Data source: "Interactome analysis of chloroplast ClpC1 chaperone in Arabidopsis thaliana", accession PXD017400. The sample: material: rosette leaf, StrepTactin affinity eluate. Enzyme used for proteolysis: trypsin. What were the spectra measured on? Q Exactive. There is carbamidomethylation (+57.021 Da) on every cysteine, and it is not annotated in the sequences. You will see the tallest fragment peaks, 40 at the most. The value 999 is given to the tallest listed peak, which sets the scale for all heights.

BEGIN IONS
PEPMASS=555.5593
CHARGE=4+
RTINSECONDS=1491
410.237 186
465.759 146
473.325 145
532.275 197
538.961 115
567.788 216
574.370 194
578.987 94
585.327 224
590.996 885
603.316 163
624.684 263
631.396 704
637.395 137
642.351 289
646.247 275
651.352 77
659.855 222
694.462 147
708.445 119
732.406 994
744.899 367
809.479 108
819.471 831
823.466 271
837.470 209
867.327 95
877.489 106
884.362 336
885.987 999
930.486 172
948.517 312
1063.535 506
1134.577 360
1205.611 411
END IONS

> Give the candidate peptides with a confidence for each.
1. YIATPGKGILAADESTGTIGKR (confidence 0.99)

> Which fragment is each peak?
473.325 y4, 574.370 y5, 631.396 y6, 819.471 y8, 410.237 y8²⁺, 948.517 y9, 1063.535 y10, 532.275 y10²⁺, 1134.577 y11, 567.788 y11²⁺, 1205.611 y12, 659.855 y13²⁺, 744.899 y15²⁺, 837.470 y17²⁺, 885.987 y18²⁺, 590.996 y18³⁺, 624.684 y19³⁺, 603.316 b6, 930.486 b19²⁺, 465.759 y9-H2O²⁺, 877.489 y18-NH3²⁺

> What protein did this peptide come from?
Fructose-bisphosphate aldolase 5, cytosolic (FBA5, O65581), residues 18 to 39.

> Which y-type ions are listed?
y4, y5, y6, y8, y9, y10, y11, y12, y13, y15, y17, y18 and y19.

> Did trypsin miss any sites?
2 altogether: after K7 and K21.

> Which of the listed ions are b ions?
b6 and b19.